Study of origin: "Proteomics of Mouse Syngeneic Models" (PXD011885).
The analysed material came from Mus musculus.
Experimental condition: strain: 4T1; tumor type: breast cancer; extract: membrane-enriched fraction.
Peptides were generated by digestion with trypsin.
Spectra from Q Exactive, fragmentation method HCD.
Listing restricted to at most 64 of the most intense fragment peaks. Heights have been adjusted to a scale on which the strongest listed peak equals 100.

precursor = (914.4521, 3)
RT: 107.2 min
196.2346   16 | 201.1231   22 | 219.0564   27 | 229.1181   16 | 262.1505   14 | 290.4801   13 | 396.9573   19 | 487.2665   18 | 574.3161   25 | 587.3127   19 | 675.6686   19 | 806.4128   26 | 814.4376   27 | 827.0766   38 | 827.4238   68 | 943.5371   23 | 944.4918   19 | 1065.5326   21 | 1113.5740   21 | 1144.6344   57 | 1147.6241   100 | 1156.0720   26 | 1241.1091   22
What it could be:
* FDPASSSYSLAMHSLPHVINPVESR, probability 60%
Neutral mass: 2740.334 Da
Fragment matches: y10+ (1147.62) | y23+++ (827.08) | y7+ (814.44) | y21++ (1156.07) | y10++ (574.32) | y5+ (587.31) | y2+ (262.15)